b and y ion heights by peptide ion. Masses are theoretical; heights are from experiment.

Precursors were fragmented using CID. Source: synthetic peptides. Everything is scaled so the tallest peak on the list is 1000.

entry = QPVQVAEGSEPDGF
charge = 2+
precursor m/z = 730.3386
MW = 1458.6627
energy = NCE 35
223.108 <16> [y2]
226.119 <7> [b2]
325.187 <15> [b3]
338.135 <24> [y3]
435.187 <522> [y4]
453.246 <27> [b4]
552.314 <61> [b5]
564.230 <101> [y5]
623.351 <141> [b6]
651.262 <37> [y6]
708.284 <1000> [y7]
752.394 <94> [b7]
809.415 <40> [b8]
837.326 <111> [y8]
896.447 <103> [b9]
908.363 <64> [y9]
1007.432 <79> [y10]
1025.490 <739> [b10]
1122.543 <6> [b11]
1135.490 <27> [y11]
1234.559 <41> [y12]
1237.570 <39> [b12]
1294.591 <27> [b13]
1331.611 <2> [y13]

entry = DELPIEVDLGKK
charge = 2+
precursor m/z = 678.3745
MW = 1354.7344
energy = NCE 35
245.077 <203> [b2]
275.208 <2> [y2]
330.208 <16> [y6^2+]
332.229 <14> [y3]
358.161 <68> [b3]
445.313 <125> [y4]
451.271 <8> [y8^2+]
455.214 <30> [b4]
499.798 <863> [y9^2+]
556.340 <483> [y10^2+]
560.340 <61> [y5]
568.298 <17> [b5]
620.861 <153> [y11^2+]
659.409 <81> [y6]
697.340 <22> [b6]
788.451 <151> [y7]
796.409 <30> [b7]
901.535 <67> [y8]
911.436 <48> [b8]
998.588 <1000> [y9]
1024.520 <10> [b9]
1081.541 <6> [b10]
1111.672 <28> [y10]
1209.636 <10> [b11]

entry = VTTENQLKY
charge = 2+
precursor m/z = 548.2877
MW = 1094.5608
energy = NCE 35
182.081 <233> [y1]
201.123 <96> [b2]
276.163 <9> [y4^2+]
302.171 <6> [b3]
310.176 <319> [y2]
333.184 <24> [y5^2+]
397.706 <18> [y6^2+]
423.260 <121> [y3]
431.214 <57> [b4]
448.230 <478> [y7^2+]
457.751 <1000> [b8^2+]
498.753 <151> [y8^2+]
665.362 <103> [y5]
673.315 <106> [b6]
786.399 <420> [b7]
794.404 <74> [y6]
895.452 <622> [y7]
914.494 <417> [b8]
996.500 <39> [y8]

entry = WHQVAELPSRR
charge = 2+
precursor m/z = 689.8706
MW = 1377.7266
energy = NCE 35
311.658 <2> [b5^2+]
314.698 <39> [y5^2+]
324.146 <1000> [b2]
331.220 <23> [y2]
376.180 <14> [b6^2+]
379.219 <11> [y6^2+]
414.738 <23> [y7^2+]
418.252 <37> [y3]
452.204 <516> [b3]
464.272 <54> [y8^2+]
481.248 <36> [b8^2+]
515.305 <280> [y4]
528.301 <289> [y9^2+]
551.273 <191> [b4]
596.831 <617> [y10^2+]
602.815 <203> [b10^2+]
622.310 <227> [b5]
628.389 <747> [y5]
751.352 <586> [b6]
757.432 <106> [y6]
828.469 <235> [y7]
864.436 <362> [b7]
927.537 <259> [y8]
961.489 <25> [b8]
1048.521 <49> [b9]
1055.596 <251> [y9]
1192.655 <9> [y10]
1204.622 <578> [b10]

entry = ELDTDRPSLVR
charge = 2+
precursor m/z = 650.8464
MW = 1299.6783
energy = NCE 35
243.134 <9> [b2]
274.187 <25> [y2]
286.182 <7> [y5^2+]
358.161 <6> [b3]
364.232 <956> [y6^2+]
387.271 <27> [y3]
414.198 <1> [b7^2+]
421.746 <22> [y7^2+]
457.714 <8> [b8^2+]
459.209 <2> [b4]
472.270 <1000> [y8^2+]
474.303 <32> [y4]
514.256 <10> [b9^2+]
529.783 <80> [y9^2+]
571.356 <485> [y5]
574.235 <29> [b5]
586.325 <541> [y10^2+]
727.457 <69> [y6]
730.337 <120> [b6]
827.389 <3> [b7]
842.484 <2> [y7]
914.421 <12> [b8]
943.532 <3> [y8]
1027.505 <55> [b9]
1058.559 <5> [y9]
1126.574 <267> [b10]
1171.643 <4> [y10]

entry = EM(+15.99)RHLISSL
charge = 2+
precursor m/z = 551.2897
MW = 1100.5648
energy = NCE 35
219.134 <206> [y2]
277.085 <25> [b2]
285.626 <29> [b4^2+]
306.166 <430> [y3]
335.200 <12> [y6^2+]
342.168 <266> [b5^2+]
398.710 <702> [b6^2+]
413.251 <20> [y7^2+]
419.250 <193> [y4]
433.186 <608> [b3]
442.226 <656> [b7^2+]
485.742 <790> [b8^2+]
486.768 <299> [y8^2+]
532.334 <81> [y5]
570.245 <184> [b4]
669.393 <72> [y6]
683.329 <494> [b5]
796.413 <1000> [b6]
825.494 <69> [y7]
883.445 <61> [b7]
970.477 <23> [b8]
972.530 <6> [y8]

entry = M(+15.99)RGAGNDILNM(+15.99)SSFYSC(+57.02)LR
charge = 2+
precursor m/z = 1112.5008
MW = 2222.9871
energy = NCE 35
361.165 <12> [b3]
432.202 <5> [b4]
448.234 <8> [y3]
489.224 <9> [b5]
529.756 <14> [b10^2+]
535.266 <23> [y4]
603.267 <44> [b6]
603.274 <44> [b11^2+]
640.774 <24> [y10^2+]
690.306 <25> [b13^2+]
697.316 <19> [y11^2+]
698.329 <33> [y5]
718.294 <561> [b7]
763.840 <19> [b14^2+]
811.371 <36> [y13^2+]
831.378 <37> [b8]
845.397 <83> [y6]
868.393 <55> [y14^2+]
932.422 <55> [y16^2+]
932.429 <55> [y7]
944.462 <46> [b9]
968.903 <43> [b17^2+]
1019.461 <145> [y8]
1038.983 <103> [y18^2+]
1166.497 <40> [y9]
1205.540 <40> [b11]
1280.540 <44> [y10]
1292.572 <11> [b12]
1379.604 <61> [b13]
1393.624 <55> [y11]
1506.708 <1000> [y12]
1621.735 <37> [y13]
1689.736 <35> [b15]
1735.778 <51> [y14]
1792.799 <53> [y15]
1920.858 <127> [y17]
1936.799 <14> [b17]

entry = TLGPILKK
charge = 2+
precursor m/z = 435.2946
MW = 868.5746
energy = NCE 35
147.113 <28> [y1]
215.139 <211> [b2]
251.192 <1> [y4^2+]
272.160 <38> [b3]
275.208 <20> [y2]
299.718 <13> [y5^2+]
328.229 <143> [y6^2+]
362.242 <1> [b7^2+]
369.213 <4> [b4]
388.292 <25> [y3]
482.297 <9> [b5]
501.376 <11> [y4]
595.381 <23> [b6]
598.429 <106> [y5]
655.450 <1000> [y6]
723.476 <33> [b7]
768.534 <13> [y7]

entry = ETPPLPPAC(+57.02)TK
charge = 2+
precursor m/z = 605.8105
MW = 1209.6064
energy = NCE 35
231.098 <4> [b2]
248.160 <3> [y2]
328.150 <1> [b3]
393.713 <4> [y7^2+]
408.191 <6> [y3]
425.203 <1> [b4]
442.239 <1> [y8^2+]
479.228 <1> [y4]
490.765 <1000> [y9^2+]
538.287 <39> [b5]
541.289 <8> [y10^2+]
576.281 <11> [y5]
635.340 <5> [b6]
673.334 <375> [y6]
786.418 <2> [y7]
803.430 <2> [b8]
883.471 <16> [y8]
963.460 <1> [b9]
980.523 <30> [y9]
1064.508 <1> [b10]

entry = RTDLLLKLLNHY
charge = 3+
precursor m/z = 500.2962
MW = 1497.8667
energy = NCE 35
182.081 <56> [y1]
217.095 <2> [y3^2+]
243.637 <1> [b4^2+]
258.156 <5> [b2]
300.179 <4> [b5^2+]
319.140 <90> [y2]
330.179 <33> [y5^2+]
356.721 <19> [b6^2+]
373.183 <292> [b3]
394.227 <107> [y6^2+]
420.769 <6> [b7^2+]
433.183 <108> [y3]
450.769 <64> [y7^2+]
477.311 <150> [b8^2+]
486.267 <165> [b4]
507.311 <8> [y8^2+]
533.853 <49> [b9^2+]
546.267 <182> [y4]
563.853 <291> [y9^2+]
590.874 <93> [b10^2+]
599.351 <384> [b5]
621.366 <7> [y10^2+]
659.351 <1000> [y5]
659.404 <1000> [b11^2+]
671.890 <11> [y11^2+]
712.435 <534> [b6]
787.446 <113> [y6]
840.530 <87> [b7]
900.530 <36> [y7]
1013.614 <1> [y8]
1066.698 <3> [b9]
1180.741 <1> [b10]
1241.725 <1> [y10]

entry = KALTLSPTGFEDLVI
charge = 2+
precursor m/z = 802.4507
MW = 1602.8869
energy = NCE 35
231.170 <17> [y2]
313.223 <33> [b3]
344.254 <3> [y3]
414.271 <82> [b4]
459.281 <5> [y4]
508.792 <3> [b10^2+]
527.355 <663> [b5]
573.314 <19> [b11^2+]
588.324 <20> [y5]
614.387 <548> [b6]
630.827 <204> [b12^2+]
687.369 <723> [b13^2+]
711.440 <16> [b7]
735.392 <54> [y6]
736.903 <1000> [b14^2+]
792.414 <13> [y7]
812.488 <29> [b8]
869.509 <23> [b9]
893.461 <9> [y8]
990.514 <290> [y9]
1016.578 <80> [b10]
1077.546 <261> [y10]
1145.620 <69> [b11]
1190.630 <21> [y11]
1260.647 <64> [b12]
1291.678 <45> [y12]
1373.731 <247> [b13]
1404.762 <7> [y13]
1472.800 <12> [b14]

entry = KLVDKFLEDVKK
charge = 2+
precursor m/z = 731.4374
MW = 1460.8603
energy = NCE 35
242.186 <33> [b2]
275.208 <94> [y2]
341.255 <100> [b3]
366.219 <3> [y6^2+]
366.226 <3> [b6^2+]
374.276 <271> [y3]
456.282 <363> [b4]
487.289 <66> [b8^2+]
489.303 <205> [y4]
503.800 <50> [y8^2+]
544.803 <52> [b9^2+]
561.314 <70> [y9^2+]
584.377 <382> [b5]
594.337 <191> [b10^2+]
610.848 <287> [y10^2+]
618.346 <146> [y5]
658.385 <688> [b11^2+]
667.390 <1000> [y11^2+]
844.529 <135> [b7]
878.498 <415> [y7]
973.572 <292> [b8]
1006.593 <650> [y8]
1088.599 <681> [b9]
1121.620 <182> [y9]
1187.667 <548> [b10]
1220.688 <242> [y10]
1315.762 <180> [b11]
1333.773 <90> [y11]

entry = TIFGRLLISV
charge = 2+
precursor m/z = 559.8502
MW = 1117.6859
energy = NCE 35
205.118 <375> [y2]
215.139 <144> [b2]
288.169 <7> [b5^2+]
318.202 <264> [y3]
350.739 <9> [y6^2+]
362.207 <26> [b3]
379.250 <5> [y7^2+]
401.253 <28> [b7^2+]
419.229 <7> [b4]
431.286 <63> [y4]
452.784 <459> [y8^2+]
457.795 <155> [b8^2+]
501.311 <661> [b9^2+]
509.326 <46> [y9^2+]
544.370 <88> [y5]
575.330 <17> [b5]
688.414 <45> [b6]
700.472 <26> [y6]
757.493 <107> [y7]
801.498 <614> [b7]
904.561 <694> [y8]
914.582 <1000> [b8]
1001.614 <63> [b9]